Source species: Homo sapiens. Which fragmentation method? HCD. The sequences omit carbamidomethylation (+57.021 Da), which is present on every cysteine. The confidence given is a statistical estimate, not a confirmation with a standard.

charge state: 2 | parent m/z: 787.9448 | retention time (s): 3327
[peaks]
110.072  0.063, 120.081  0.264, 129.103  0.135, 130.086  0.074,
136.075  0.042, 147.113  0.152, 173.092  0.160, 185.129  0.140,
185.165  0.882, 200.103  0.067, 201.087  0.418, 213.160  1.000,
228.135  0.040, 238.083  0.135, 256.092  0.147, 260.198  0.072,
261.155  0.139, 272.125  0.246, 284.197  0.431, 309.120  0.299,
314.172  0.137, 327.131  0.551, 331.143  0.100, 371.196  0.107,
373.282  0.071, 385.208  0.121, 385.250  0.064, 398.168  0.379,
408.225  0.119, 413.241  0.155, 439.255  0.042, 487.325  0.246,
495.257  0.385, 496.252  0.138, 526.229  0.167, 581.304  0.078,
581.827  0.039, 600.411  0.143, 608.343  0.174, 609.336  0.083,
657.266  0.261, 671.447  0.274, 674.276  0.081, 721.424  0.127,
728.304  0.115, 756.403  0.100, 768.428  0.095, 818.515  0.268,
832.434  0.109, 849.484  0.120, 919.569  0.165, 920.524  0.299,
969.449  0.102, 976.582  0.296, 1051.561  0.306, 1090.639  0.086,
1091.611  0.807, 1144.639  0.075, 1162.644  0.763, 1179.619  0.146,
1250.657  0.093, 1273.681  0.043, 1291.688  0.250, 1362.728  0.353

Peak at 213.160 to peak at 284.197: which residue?
gap=71.037; residue=alanine (A); residue mass=71.037

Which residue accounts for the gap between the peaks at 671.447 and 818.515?
Gap 147.068: phenylalanine (F), residue mass 147.068.

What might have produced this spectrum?
VLAEAN[Deamidated]GTFALNLLK
Confidence: 99%

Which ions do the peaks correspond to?
- 147.113: y1
- 260.198: y2
- 373.282: y3
- 487.325: y4
- 600.411: y5
- 671.447: y6
- 818.515: y7
- 919.569: y8
- 976.582: y9
- 1091.611: y10
- 1162.644: y11
- 581.827: y11 2+
- 1291.688: y12
- 1362.728: y13
- 213.160: b2
- 284.197: b3
- 413.241: b4
- 129.103: y1-H2O
- 130.086: y1-NH3
- 1144.639: y11-H2O
- 1273.681: y12-H2O
- 185.165: a2
- 173.092: int(AE-CO)
- 185.129: int(LA)
- 201.087: int(AE)
- 228.135: int(LN)
- 272.125: int(AEA)
- 314.172: int(LAE)
- 385.208: int(LAEA)
- 120.081: immonium F

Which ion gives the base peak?
You are looking at b2 at m/z 213.160, which corresponds to the first 2 residues (VL), charge 1+.